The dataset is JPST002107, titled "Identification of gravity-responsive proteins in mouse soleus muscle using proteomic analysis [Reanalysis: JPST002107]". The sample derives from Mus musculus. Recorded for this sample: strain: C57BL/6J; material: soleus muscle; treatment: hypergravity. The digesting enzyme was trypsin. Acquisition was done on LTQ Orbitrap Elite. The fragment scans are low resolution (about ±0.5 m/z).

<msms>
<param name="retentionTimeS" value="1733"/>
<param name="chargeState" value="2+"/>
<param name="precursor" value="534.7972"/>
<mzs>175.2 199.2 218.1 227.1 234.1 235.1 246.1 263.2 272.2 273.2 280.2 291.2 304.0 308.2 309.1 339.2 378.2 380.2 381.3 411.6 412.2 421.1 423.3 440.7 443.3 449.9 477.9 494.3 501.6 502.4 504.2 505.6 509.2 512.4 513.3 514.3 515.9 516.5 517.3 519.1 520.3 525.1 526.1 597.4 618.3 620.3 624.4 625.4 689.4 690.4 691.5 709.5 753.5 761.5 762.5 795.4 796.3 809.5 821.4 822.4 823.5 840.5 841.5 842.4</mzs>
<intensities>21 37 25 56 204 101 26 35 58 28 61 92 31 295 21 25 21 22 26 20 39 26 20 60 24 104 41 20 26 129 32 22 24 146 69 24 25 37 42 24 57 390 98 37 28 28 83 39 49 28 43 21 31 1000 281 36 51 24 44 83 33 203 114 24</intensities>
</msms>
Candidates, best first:
* [Carbamidomethyl]-IHPVSTMVK (prob. 75%)
* IH[Carbamidomethyl]PVSTMVK (prob. 10%)
Too few site-determining ions to place the modification firmly.
Protein match: L-lactate dehydrogenase B chain (Ldhb, P16125)
Location: 271-279
Species: Mus musculus
Marked peaks, taking the likeliest candidate: 246.1: y2, 280.2: a2, 291.2: b2-NH3, 308.2: b2, 449.9: y8^2+, 504.2: b4, 761.5: y7, 762.5: y7 iso1